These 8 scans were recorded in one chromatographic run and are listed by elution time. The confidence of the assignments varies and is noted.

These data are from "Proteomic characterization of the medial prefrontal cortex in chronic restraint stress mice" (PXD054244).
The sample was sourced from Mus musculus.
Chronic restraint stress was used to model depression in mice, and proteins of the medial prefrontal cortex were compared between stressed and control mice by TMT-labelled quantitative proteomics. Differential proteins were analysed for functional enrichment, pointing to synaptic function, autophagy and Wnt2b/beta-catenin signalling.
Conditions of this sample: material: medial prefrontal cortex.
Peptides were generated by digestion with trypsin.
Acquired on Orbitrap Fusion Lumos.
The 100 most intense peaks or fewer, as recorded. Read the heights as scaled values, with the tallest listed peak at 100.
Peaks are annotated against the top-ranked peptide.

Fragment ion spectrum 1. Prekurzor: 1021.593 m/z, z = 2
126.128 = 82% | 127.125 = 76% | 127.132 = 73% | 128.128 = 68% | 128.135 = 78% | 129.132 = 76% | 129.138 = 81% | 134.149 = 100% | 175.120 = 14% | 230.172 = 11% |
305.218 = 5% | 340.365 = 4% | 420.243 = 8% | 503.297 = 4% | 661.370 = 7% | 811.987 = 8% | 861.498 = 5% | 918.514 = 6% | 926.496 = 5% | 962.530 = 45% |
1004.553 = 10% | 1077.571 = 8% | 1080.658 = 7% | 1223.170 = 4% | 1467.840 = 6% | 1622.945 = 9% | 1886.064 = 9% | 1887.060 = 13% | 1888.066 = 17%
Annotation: [(175.120, "y1 +R"), (503.297, "y4 +LSQ"), (661.370, "y6 +GT"), (962.530, "y9 +TTV"), (1077.571, "y10 +D"), (1622.945, "y12 +IK(tmtpro)"), (811.987, "y12++"), (420.243, "b1 +(tmtpro)-D"), (1080.658, "b4 +IK(tmtpro)D"), (861.498, "b11-H2O++"), (305.218, "cleaved tag"), (126.128, "reporter"), (127.125, "reporter"), (127.132, "reporter"), (128.128, "reporter"), (128.135, "reporter"), (129.132, "reporter"), (129.138, "reporter"), (134.149, "reporter")]
Candidate peptides:
* (tmtpro)-DIK(tmtpro)DTTVGTLSQR - very strong
Species: Mus musculus | Observed mass: 2041.171 Da

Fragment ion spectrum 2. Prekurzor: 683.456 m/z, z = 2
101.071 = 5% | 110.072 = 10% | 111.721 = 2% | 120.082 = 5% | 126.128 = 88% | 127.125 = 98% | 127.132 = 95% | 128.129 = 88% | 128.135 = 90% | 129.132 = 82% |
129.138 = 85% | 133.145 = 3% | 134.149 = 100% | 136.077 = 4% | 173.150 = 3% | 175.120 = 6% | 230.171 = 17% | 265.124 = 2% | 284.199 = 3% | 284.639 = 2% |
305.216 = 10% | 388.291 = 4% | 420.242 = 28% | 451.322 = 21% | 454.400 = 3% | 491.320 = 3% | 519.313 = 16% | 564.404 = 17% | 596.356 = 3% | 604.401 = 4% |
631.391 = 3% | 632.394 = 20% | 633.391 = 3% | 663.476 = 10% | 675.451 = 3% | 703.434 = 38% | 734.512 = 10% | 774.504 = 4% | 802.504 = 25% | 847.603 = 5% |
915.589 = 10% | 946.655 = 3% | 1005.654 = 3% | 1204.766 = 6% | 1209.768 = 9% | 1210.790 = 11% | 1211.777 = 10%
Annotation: [(451.322, "y1 +K(tmtpro)"), (564.404, "y2 +I"), (663.476, "y3 +V"), (734.512, "y4 +A"), (847.603, "y5 +L"), (946.655, "y6 +V"), (420.242, "b1 +(tmtpro)-D"), (519.313, "b2 +V"), (632.394, "b3 +L"), (703.434, "b4 +A"), (802.504, "b5 +V"), (915.589, "b6 +I"), (491.320, "a2"), (604.401, "a3"), (774.504, "a5"), (284.199, "internal VLA"), (305.216, "cleaved tag"), (126.128, "reporter"), (127.125, "reporter"), (127.132, "reporter"), (128.129, "reporter"), (128.135, "reporter"), (129.132, "reporter"), (129.138, "reporter"), (133.145, "reporter"), (134.149, "reporter")]
Candidate peptides:
* (tmtpro)-DVLAVIK(tmtpro) - very strong
Species: Mus musculus | Observed mass: 1364.897 Da

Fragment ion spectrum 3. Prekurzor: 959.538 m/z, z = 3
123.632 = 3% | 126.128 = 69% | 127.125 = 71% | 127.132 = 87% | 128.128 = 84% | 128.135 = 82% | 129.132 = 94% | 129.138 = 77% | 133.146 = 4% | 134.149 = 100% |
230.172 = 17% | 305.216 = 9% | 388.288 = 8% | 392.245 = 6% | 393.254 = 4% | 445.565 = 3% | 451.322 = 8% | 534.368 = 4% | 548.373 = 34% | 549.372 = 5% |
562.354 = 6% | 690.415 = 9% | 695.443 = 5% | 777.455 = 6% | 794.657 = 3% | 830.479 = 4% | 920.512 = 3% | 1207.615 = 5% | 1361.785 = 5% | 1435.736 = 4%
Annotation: [(451.322, "y1 +K(tmtpro)"), (548.373, "y2 +P"), (695.443, "y3 +F"), (392.245, "b1 +(tmtpro)-S"), (562.354, "b3 +GL"), (690.415, "b4 +Q"), (777.455, "b5 +S"), (1207.615, "b8 +WED"), (1435.736, "b10 +ID"), (534.368, "a3"), (305.216, "cleaved tag"), (126.128, "reporter"), (127.125, "reporter"), (127.132, "reporter"), (128.128, "reporter"), (128.135, "reporter"), (129.132, "reporter"), (129.138, "reporter"), (133.146, "reporter"), (134.149, "reporter"), (549.372, "y2 iso1")]
Candidate peptides:
* (tmtpro)-SGLQSWEDIDK(tmtpro)LNSFPK(tmtpro) - very strong
Species: Mus musculus | Observed mass: 2875.592 Da

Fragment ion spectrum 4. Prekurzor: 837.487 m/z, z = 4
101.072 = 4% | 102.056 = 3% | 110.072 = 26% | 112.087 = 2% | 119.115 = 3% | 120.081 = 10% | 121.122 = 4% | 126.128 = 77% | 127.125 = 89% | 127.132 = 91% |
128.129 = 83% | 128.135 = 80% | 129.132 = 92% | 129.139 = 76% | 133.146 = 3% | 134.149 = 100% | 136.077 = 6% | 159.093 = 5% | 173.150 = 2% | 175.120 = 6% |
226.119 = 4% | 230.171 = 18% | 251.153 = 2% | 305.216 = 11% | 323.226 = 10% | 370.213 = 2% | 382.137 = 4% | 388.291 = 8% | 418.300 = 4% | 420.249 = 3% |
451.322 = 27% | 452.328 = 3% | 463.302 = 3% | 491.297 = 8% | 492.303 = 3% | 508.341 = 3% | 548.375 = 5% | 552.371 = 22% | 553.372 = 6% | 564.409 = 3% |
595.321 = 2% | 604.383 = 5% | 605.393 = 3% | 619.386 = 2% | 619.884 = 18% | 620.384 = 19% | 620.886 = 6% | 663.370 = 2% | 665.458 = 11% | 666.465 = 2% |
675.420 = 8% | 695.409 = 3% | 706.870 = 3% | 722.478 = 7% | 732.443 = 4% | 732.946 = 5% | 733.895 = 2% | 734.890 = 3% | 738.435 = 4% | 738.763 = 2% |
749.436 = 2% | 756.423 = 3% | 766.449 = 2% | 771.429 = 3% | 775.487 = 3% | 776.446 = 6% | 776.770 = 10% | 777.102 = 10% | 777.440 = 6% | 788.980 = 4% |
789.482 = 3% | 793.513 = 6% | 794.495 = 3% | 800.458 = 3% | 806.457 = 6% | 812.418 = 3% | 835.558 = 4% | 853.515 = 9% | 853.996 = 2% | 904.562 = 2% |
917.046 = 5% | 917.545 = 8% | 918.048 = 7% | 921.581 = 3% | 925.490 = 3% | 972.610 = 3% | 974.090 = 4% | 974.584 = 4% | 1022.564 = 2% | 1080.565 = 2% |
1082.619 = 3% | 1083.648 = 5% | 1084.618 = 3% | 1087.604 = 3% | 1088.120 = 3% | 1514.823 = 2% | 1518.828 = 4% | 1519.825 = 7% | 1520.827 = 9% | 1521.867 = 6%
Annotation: [(451.322, "y1 +K(tmtpro)"), (552.371, "y2 +T"), (665.458, "y3 +I"), (793.513, "y4 +Q"), (921.581, "y5 +Q"), (491.297, "b1 +(tmtpro)-W"), (604.383, "b2 +I"), (675.420, "b3 +A"), (806.457, "b4 +M"), (619.884, "b5++ +K(tmtpro)"), (732.443, "b7++ +PQ"), (788.980, "b8++ +L"), (917.046, "b10++ +QQ"), (776.446, "b14+++"), (904.562, "y5-NH3"), (463.302, "a1"), (370.213, "internal QLQ"), (382.137, "internal HED"), (595.321, "internal PQLQQ"), (101.072, "imm(Q)"), (102.056, "imm(E)"), (110.072, "imm(H)"), (159.093, "imm(W)"), (305.216, "cleaved tag"), (126.128, "reporter"), (127.125, "reporter"), (127.132, "reporter"), (128.129, "reporter"), (128.135, "reporter"), (129.132, "reporter"), (129.139, "reporter"), (133.146, "reporter"), (134.149, "reporter"), (452.328, "y1 iso1"), (492.303, "b1 iso1"), (553.372, "y2 iso1"), (620.384, "b5++ iso1"), (620.886, "b5++ iso2"), (666.465, "y3 iso1"), (732.946, "b7++ iso1"), (789.482, "b8++ iso1"), (917.545, "b10++ iso1"), (918.048, "b10++ iso2")]
Candidate peptides:
* (tmtpro)-WIAMK(tmtpro)PQLQQLHEDVQQITK(tmtpro) - very strong
Species: Mus musculus | Observed mass: 3345.919 Da

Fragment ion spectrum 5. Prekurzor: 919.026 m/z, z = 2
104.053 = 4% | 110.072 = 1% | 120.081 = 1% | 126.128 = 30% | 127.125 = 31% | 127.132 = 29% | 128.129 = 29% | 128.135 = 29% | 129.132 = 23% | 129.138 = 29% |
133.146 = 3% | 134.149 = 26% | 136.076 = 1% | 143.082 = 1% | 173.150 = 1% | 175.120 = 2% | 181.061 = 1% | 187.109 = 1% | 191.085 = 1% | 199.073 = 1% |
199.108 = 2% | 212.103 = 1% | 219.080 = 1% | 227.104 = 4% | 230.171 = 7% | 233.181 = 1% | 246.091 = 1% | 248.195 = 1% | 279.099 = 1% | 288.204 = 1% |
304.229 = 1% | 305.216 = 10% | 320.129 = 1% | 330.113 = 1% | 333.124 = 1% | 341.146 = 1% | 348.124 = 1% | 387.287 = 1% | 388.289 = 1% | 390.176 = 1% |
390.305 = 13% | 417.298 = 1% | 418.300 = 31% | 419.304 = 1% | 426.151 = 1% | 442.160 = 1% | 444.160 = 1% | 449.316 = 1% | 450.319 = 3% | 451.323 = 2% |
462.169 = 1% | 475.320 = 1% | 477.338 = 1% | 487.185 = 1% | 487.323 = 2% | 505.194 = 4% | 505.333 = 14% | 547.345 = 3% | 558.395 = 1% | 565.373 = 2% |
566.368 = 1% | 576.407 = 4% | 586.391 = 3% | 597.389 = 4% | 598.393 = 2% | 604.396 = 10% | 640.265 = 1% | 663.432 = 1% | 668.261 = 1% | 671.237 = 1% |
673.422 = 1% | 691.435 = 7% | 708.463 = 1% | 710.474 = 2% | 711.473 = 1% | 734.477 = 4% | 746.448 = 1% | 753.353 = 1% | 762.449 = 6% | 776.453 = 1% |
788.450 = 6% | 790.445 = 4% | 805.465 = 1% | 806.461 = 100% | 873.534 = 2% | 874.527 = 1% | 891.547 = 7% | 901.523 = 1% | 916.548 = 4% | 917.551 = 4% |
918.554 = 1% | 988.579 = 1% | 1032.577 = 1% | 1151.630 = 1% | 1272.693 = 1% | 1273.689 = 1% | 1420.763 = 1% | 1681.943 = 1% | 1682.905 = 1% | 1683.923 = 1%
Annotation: [(175.120, "y1 +R"), (806.461, "y7"), (1272.693, "y11"), (418.300, "b1 +(tmtpro)-I"), (565.373, "b2 +F"), (390.305, "a1"), (110.072, "imm(H)"), (120.081, "imm(F)"), (305.216, "cleaved tag"), (126.128, "reporter"), (127.125, "reporter"), (127.132, "reporter"), (128.129, "reporter"), (128.135, "reporter"), (129.132, "reporter"), (129.138, "reporter"), (133.146, "reporter"), (134.149, "reporter"), (419.304, "b1 iso1")]
Candidate peptides:
* (tmtpro)-IFHIDTNALHVPR - weak
Observed mass: 1836.037 Da

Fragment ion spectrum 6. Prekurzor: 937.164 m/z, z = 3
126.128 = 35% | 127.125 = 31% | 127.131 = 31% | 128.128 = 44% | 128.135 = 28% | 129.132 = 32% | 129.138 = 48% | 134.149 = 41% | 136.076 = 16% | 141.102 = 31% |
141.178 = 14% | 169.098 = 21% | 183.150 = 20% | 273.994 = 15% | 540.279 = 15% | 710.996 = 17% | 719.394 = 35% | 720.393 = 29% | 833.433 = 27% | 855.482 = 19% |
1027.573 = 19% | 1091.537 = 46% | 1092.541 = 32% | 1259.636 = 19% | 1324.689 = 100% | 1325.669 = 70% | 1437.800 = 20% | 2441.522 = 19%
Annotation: [(540.279, "y4"), (1027.573, "y9"), (1324.689, "y12 +PAE"), (1437.800, "y13 +L"), (719.394, "b4"), (833.433, "b6 +GG"), (1091.537, "b10"), (1259.636, "b12 +PA"), (141.102, "internal PA-CO"), (169.098, "internal PA"), (136.076, "imm(Y)"), (126.128, "reporter"), (127.125, "reporter"), (127.131, "reporter"), (128.128, "reporter"), (128.135, "reporter"), (129.132, "reporter"), (129.138, "reporter"), (134.149, "reporter"), (720.393, "b4 iso1"), (1092.541, "b10 iso1")]
Candidate peptides:
* (tmtpro)-EEGVGGSGGGPALLPAEGAVFLTTYR - strong
Species: Mus musculus | Observed mass: 2808.470 Da

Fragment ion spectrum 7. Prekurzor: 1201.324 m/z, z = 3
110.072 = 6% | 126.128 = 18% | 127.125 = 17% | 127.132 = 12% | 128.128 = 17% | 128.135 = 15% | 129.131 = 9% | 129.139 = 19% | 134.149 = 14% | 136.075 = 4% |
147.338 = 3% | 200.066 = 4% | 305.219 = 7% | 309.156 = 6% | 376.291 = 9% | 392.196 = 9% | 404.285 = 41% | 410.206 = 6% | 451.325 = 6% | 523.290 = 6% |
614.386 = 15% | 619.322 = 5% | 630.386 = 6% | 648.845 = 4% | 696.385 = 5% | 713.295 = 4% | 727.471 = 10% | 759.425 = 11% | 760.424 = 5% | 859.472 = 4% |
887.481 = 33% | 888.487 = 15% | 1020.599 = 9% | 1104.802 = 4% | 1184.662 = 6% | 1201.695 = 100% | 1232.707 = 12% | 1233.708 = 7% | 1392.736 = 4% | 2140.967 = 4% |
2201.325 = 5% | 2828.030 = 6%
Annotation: [(451.325, "y1 +K(tmtpro)"), (614.386, "y2 +Y"), (727.471, "y3 +L"), (1232.707, "y8"), (404.285, "b1 +(tmtpro)-V"), (630.386, "b3 +PE"), (759.425, "b4 +E"), (887.481, "b5 +Q"), (1392.736, "b10-NH3"), (376.291, "a1"), (309.156, "internal PPN"), (410.206, "internal PPNT"), (523.290, "internal PPNTL"), (619.322, "internal PDVGHL"), (110.072, "imm(H)"), (136.075, "imm(Y)"), (305.219, "cleaved tag"), (126.128, "reporter"), (127.125, "reporter"), (127.132, "reporter"), (128.128, "reporter"), (128.135, "reporter"), (129.131, "reporter"), (129.139, "reporter"), (134.149, "reporter"), (760.424, "b4 iso1"), (888.487, "b5 iso1"), (1233.708, "y8 iso1")]
Candidate peptides:
* (tmtpro)-VPEEQPPNTLIGSLAADYGLPDVGHLYK(tmtpro) - strong
Species: Mus musculus | Observed mass: 3600.950 Da

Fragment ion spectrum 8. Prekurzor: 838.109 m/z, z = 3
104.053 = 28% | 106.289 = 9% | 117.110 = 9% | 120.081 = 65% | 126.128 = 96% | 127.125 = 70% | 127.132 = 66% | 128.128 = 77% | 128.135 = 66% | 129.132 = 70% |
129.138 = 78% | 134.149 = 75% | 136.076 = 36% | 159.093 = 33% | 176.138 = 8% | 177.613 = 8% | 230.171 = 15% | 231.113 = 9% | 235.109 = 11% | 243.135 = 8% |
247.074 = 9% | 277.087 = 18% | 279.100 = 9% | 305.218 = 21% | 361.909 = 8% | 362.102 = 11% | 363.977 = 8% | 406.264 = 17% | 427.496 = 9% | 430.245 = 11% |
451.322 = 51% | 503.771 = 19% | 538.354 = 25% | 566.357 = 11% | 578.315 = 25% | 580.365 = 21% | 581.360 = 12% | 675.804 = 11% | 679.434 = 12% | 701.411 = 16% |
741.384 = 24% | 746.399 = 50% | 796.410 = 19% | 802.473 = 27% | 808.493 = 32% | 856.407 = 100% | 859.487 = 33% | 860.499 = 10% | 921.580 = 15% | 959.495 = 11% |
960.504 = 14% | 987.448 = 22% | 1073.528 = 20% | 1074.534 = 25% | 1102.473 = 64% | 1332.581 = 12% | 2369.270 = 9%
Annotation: [(451.322, "y1 +K(tmtpro)"), (538.354, "y2 +S"), (701.411, "y3 +Y"), (802.473, "y4 +T"), (406.264, "b1 +(tmtpro)-T"), (746.399, "b4 +PDQ"), (859.487, "b5 +I"), (104.053, "imm(M)"), (120.081, "imm(F)"), (136.076, "imm(Y)"), (305.218, "cleaved tag"), (126.128, "reporter"), (127.125, "reporter"), (127.132, "reporter"), (128.128, "reporter"), (128.135, "reporter"), (129.132, "reporter"), (129.138, "reporter"), (134.149, "reporter")]
Candidate peptides:
* (tmtpro)-TPDQIM(ox)ELFDSITYSK(tmtpro) - strong
Species: Mus musculus | Observed mass: 2511.305 Da